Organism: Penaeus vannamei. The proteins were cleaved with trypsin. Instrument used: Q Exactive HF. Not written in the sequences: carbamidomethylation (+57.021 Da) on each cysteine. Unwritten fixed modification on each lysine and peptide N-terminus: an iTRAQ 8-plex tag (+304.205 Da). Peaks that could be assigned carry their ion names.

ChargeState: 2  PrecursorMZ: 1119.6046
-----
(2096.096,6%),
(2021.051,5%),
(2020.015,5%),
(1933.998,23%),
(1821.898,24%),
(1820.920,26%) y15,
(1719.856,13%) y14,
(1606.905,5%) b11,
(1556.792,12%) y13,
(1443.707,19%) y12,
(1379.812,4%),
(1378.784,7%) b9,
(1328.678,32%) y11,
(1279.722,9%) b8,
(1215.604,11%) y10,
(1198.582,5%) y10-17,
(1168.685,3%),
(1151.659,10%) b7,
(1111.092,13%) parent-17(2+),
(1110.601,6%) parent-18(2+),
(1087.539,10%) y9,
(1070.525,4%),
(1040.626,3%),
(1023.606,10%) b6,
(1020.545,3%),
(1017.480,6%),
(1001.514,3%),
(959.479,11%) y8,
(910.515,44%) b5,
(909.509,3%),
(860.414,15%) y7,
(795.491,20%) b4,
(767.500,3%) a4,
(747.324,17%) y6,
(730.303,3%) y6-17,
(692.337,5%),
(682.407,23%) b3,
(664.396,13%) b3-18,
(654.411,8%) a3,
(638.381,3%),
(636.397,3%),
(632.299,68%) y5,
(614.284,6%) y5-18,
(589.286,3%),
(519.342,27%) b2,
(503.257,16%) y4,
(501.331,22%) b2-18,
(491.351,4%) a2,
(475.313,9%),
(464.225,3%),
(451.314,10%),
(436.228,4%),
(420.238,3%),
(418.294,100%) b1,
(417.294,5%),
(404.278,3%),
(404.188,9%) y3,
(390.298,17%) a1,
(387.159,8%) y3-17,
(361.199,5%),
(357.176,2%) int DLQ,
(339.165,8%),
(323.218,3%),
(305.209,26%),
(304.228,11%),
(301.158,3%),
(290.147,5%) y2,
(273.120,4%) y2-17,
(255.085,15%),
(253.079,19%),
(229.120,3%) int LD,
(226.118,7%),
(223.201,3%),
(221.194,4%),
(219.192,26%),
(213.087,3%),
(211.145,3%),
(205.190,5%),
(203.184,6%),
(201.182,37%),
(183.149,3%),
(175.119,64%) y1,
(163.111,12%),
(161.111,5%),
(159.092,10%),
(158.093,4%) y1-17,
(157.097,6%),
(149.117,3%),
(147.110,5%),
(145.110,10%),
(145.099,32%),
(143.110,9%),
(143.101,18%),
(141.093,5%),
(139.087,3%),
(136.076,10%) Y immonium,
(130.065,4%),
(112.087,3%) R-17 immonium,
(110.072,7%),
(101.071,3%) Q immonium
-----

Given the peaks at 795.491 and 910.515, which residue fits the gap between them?
Difference 115.024, in line with aspartate (D) (residue mass 115.027).

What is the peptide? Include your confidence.
LTYLDLQQVIDEVNDR - confident, 99%

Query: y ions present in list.
y1, y2, y3, y4, y5, y6, y7, y8, y9, y10, y11, y12, y13, y14 and y15.

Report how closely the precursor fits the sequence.
Calculated m/z: 1119.5996; error: +4.5 ppm.